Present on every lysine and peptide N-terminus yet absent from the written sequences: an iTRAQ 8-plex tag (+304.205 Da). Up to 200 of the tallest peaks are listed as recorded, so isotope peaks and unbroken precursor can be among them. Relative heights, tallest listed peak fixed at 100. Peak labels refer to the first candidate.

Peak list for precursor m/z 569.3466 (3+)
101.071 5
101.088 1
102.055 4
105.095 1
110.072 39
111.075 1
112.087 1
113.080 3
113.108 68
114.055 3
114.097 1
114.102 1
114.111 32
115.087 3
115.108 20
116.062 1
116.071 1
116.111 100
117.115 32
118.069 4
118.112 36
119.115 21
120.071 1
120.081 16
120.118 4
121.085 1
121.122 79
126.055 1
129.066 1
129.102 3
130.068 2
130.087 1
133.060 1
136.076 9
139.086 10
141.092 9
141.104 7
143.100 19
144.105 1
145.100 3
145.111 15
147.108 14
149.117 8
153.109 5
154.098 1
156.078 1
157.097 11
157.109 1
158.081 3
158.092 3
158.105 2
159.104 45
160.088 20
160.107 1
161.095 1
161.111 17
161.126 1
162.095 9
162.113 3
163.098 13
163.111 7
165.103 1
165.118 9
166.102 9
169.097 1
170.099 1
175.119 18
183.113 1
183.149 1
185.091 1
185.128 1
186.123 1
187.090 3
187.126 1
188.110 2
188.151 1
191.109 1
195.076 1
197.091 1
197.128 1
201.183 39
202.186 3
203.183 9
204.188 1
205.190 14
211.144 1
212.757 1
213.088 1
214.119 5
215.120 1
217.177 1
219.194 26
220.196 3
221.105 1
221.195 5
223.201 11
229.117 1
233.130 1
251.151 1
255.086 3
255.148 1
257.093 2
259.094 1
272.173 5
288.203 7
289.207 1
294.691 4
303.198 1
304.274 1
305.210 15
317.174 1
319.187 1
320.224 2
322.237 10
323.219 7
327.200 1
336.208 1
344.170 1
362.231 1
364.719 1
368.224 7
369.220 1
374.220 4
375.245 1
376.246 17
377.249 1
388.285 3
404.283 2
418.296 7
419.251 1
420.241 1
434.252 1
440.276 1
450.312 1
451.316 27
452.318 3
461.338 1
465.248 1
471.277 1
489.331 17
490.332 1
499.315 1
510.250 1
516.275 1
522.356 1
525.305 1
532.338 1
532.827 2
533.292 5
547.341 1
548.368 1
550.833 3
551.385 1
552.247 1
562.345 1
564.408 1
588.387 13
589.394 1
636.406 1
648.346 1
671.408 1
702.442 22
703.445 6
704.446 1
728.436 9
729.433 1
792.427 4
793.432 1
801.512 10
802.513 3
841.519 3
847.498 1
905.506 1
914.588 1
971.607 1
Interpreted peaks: y1 451.316, y2(2+) 294.691, y4 792.427, y5 905.506, b1 376.246, b2 489.331, b4 702.442, b5 801.512, b6 914.588, b7 971.607, y3-CH4SO 671.408, y4-CH4SO 728.436, y5-CH4SO 841.519, a2 461.338, int(IVN) 327.200, immonium H 110.072, tag ion 305.210, tag reporter 113.108, tag reporter 114.102, tag reporter 114.111, tag reporter 115.108, tag reporter 116.111, tag reporter 117.115, tag reporter 118.112, tag reporter 119.115, tag reporter 120.118, tag reporter 121.122, immonium H M+1 111.075, b1 M+1 377.249, y1 M+1 452.318, b2 M+1 490.332, b4 M+1 703.445, b4 M+2 704.446, y4-CH4SO M+1 729.433, y4 M+1 793.432, b5 M+1 802.513
Best match: AIVNVIGM(+15.99)HK
Conf.: 99%
Molecular formula: C62[13C]14H132N20[15N]2O19S | Calculated monoisotopic mass: 1705.0170 Da | Error: +0.6 ppm | Backbone bonds with an ion: 8 of 9 | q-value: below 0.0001 | Precursor neutral mass: 1705.018 Da | Residues whose order the peaks leave open: V3-N4

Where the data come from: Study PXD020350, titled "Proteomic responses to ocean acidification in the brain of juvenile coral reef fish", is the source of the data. Sample source (organism): Acanthochromis polyacanthus. Recorded for this sample: material: whole brain; time: juvenile, 5 weeks old; extract: protein, tryptic peptides, SCX fractionated; mixed channels: control and elevated CO2 (short-term, long-term, inter-generational) for sensitive and tolerant parental phenotypes. Protein cleavage by trypsin. Recorded on Q Exactive HF.